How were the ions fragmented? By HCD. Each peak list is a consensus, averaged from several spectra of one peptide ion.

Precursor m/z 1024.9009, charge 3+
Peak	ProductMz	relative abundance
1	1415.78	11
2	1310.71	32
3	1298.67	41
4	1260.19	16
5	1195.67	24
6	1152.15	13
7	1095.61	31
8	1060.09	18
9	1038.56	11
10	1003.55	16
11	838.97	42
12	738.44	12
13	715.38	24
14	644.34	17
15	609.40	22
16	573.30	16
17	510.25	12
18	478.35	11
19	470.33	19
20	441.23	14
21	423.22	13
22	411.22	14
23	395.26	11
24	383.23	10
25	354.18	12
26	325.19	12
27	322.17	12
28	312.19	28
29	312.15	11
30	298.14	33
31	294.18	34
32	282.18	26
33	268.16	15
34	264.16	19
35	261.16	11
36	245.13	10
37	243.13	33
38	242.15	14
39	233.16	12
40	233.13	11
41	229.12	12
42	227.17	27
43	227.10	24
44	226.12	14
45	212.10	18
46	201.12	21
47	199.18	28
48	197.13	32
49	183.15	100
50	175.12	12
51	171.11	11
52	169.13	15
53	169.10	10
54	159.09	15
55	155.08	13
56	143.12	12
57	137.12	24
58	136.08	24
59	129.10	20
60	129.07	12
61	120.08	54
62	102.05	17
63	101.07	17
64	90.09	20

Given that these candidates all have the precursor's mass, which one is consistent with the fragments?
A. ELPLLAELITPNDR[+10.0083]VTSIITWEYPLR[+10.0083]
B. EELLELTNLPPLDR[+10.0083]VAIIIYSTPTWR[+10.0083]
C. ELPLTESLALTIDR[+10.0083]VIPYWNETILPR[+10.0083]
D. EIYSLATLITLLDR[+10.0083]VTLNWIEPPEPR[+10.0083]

Candidate C: ELPLTESLALTIDR[+10.0083]VIPYWNETILPR[+10.0083].

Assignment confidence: confident
Assignments: 838.97 [y13++] | 1298.67 [y10] | 243.13 [b2] | 1310.71 [y22++] | 1095.61 [y18++] | 312.19 [a3] | 282.18 [y2] | 1195.67 [y20++] | 136.08 [Imm-Y] | 609.40 [y5] | 1060.09 [y17++] | 102.05 [a1] | 1003.55 [y16++] | 1260.19 [y21++] | 159.09 [Imm-W] | 441.23 [int. PLTE] | 1152.15 [y19++] | 738.44 [y6] | 322.17 [b3-H2O] | 395.26 [y3] | 1415.78 [y24++] | 1038.56 [y8]